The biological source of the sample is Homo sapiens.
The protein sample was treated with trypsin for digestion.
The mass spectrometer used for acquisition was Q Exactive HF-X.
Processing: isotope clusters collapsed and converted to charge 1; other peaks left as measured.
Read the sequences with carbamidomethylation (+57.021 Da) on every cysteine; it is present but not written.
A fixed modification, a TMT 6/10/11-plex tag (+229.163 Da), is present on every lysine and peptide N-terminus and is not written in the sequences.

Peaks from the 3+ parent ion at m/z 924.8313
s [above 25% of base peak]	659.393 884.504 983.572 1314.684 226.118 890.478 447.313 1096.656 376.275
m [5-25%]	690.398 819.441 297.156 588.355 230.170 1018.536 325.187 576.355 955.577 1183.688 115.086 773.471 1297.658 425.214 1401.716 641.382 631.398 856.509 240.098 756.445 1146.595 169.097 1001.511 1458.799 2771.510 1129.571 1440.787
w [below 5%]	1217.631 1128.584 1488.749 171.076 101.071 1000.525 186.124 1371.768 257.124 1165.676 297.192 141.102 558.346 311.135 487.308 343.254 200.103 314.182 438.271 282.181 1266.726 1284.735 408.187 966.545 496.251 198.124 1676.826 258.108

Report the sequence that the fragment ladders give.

A neutral mass of 2771.472 Da follows from the precursor at m/z 924.8313 with charge 3+.

y series (read from the C-terminus; start 19.018, water plus a proton):
y1 376.275: +357.257 = K(+229.16)
y2 447.313: +71.038 = A
y3 576.355: +129.042 = E
y4 690.398: +114.043 = N
y5 819.441: +129.043 = E
y6 890.478: +71.037 = A
y7 1018.536: +128.058 = Q
y8 1146.595: +128.059 = Q
y9 1217.631: +71.036 = A
y10 1314.684: +97.053 = P
y11 1401.716: +87.032 = S
y12 1488.749: +87.033 = S
y14 1676.826: +188.077 = tentatively G + M, or S + T, order unknown
End of the y ladder to MH+: 1095.65 = a gap, not read here

b series, N-terminal end first, starting from the mass of a proton (1.007):
b1 343.254: +342.247 = L/I with the terminal +229.16
b3 487.308: +144.054 = tentatively G + S, order unknown
b4 588.355: +101.047 = T
b5 659.393: +71.038 = A
b6 756.445: +97.052 = P
b7 884.504: +128.059 = Q
b8 983.572: +99.068 = V
b9 1096.656: +113.084 = L/I
b10 1183.688: +87.032 = S
b11 1284.735: +101.047 = T
b12 1371.768: +87.033 = S
b13 1458.799: +87.031 = S

The steps fix L{144.054}TAPQVLSTSSPAQQAENEAK, where a mass stands for residues that they leave open. Mass does not tell L from I, so L stands for either.

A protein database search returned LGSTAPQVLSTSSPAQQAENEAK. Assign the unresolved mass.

GS weighs 144.053, for the gap of 144.054.
Peptide mass: 2771.471 Da (calculated).

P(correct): 99%
Identified fragments: 101.071 imm(Q); 141.102 internal-AP-CO; 169.097 internal-AP; 198.124 internal-PQ-CO; 200.103 internal-AQ; 226.118 internal-PQ; 230.170 tag ion; 257.124 internal-QQ; 297.156 internal-APQ; 325.187 internal-PQV; 343.254 b1; 376.275 y1; 425.214 internal-PAQQ; 438.271 internal-PQVL; 447.313 y2; 487.308 b3; 496.251 internal-PAQQA; 558.346 y3-H2O; 576.355 y3; 588.355 b4; 631.398 a5; 641.382 b5-H2O; 659.393 b5; 690.398 y4; 756.445 b6; 819.441 y5; 856.509 a7; 884.504 b7; 890.478 y6; 955.577 a8; 966.545 b8-NH3; 983.572 b8; 1000.525 y7-H2O; 1001.511 y7-NH3; 1018.536 y7; 1096.656 b9; 1128.584 y8-H2O; 1129.571 y8-NH3; 1146.595 y8; 1165.676 b10-H2O; 1183.688 b10; 1217.631 y9; 1266.726 b11-H2O; 1284.735 b11; 1297.658 y10-NH3; 1314.684 y10; 1371.768 b12; 1401.716 y11; 1440.787 b13-H2O; 1458.799 b13; 1488.749 y12; 1676.826 y14